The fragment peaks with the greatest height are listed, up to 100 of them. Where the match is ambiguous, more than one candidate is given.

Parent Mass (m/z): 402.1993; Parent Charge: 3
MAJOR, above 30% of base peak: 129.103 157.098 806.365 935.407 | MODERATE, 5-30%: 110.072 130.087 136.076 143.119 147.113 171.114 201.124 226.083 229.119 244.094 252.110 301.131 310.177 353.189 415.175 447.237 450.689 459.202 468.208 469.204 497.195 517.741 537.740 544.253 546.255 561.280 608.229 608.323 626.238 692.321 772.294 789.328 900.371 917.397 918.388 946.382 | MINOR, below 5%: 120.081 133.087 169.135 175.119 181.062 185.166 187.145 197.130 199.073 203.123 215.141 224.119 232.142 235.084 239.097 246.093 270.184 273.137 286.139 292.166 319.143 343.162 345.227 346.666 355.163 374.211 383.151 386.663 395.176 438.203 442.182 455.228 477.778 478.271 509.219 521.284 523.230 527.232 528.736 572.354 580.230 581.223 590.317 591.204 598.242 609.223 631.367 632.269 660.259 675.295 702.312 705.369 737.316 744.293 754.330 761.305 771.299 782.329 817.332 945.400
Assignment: LGVENMNHYK
Confidence: 0.99
Formula: C52H81N15O16S; Precursor error: +4.5 ppm; Matched intensity: 75%; Backbone bonds with an ion: 9 of 9; Neutral mass: 1203.576 Da
Peak assignments:
110.072 → Imm-H
129.103 → y(1)-H2O
130.087 → y(1)-NH3
136.076 → Imm-Y
143.119 → a(2)
147.113 → y(1)
157.098 → internal-GV
171.114 → b(2)
201.124 → internal-VE-CO
226.083 → internal-EN-H2O
229.119 → internal-VE
244.094 → internal-EN
246.093 → internal-NM
252.110 → internal-NH
270.184 → b(3)
273.137 → internal-HY-CO
286.139 → internal-GVE
292.166 → y(2)-H2O
301.131 → internal-HY
310.177 → y(2)
343.162 → internal-VEN
346.666 → y(5)^2
383.151 → internal-MNH
395.176 → y(6)-NH3^2
415.175 → internal-NHY
447.237 → y(3)
459.202 → y(7)-H2O^2
468.208 → y(7)^2
497.195 → internal-NMNH
517.741 → y(8)^2
537.740 → y(9)-NH3^2
544.253 → y(4)-NH3
546.255 → y(9)^2
561.280 → y(4)
675.295 → y(5)-NH3
692.321 → y(5)
806.365 → y(6)
917.397 → y(7)-H2O
918.388 → y(7)-NH3
935.407 → y(7)

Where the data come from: The analysed material came from Homo sapiens. Spectra were acquired by HCD fragmentation.